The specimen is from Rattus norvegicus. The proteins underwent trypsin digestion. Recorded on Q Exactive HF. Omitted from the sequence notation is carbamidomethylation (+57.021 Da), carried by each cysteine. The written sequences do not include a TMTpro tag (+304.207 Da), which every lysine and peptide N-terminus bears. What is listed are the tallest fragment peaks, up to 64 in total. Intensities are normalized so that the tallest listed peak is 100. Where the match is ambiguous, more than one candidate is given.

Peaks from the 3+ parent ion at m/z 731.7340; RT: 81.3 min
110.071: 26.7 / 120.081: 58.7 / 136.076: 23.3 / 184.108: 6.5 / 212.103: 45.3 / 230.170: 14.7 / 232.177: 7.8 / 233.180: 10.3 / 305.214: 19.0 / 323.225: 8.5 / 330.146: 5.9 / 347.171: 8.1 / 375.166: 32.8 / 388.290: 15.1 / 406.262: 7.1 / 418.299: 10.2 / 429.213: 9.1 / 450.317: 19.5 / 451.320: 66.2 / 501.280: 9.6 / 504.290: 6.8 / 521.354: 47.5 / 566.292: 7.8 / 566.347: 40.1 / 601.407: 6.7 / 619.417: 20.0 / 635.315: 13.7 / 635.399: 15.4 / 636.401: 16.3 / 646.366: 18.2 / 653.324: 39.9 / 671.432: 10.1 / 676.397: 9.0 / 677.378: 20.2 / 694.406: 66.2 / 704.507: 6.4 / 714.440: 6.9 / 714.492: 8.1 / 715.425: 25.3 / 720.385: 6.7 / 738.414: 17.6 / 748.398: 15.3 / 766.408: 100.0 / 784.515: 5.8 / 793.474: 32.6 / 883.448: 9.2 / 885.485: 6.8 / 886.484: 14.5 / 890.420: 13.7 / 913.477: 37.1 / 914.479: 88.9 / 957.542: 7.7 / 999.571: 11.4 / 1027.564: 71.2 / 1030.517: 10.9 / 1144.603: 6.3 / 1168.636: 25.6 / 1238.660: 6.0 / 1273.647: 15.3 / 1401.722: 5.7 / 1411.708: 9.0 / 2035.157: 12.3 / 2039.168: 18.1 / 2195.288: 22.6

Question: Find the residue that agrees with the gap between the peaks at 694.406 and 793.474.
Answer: They sit 99.068 apart, and that matches valine (V) (residue mass 99.068).

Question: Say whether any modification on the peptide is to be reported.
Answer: None.

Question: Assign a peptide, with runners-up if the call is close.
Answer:
1. TCSLFLPNYVQDK, probability 99%

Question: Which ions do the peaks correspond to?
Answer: y1 = 451.320 | y2 = 566.347 | y3 = 694.406 | y4 = 793.474 | b1 = 406.262 | b2 = 566.292 | b3 = 653.324 | b4 = 766.408 | b5 = 913.477 | y3-H2O = 676.397 | y3-NH3 = 677.378 | b3-H2O = 635.315 | b4-H2O = 748.398 | a4 = 738.414 | a5 = 885.485 | int(PNY) = 375.166 | immonium F = 120.081 | immonium Y = 136.076 | tag ion = 305.214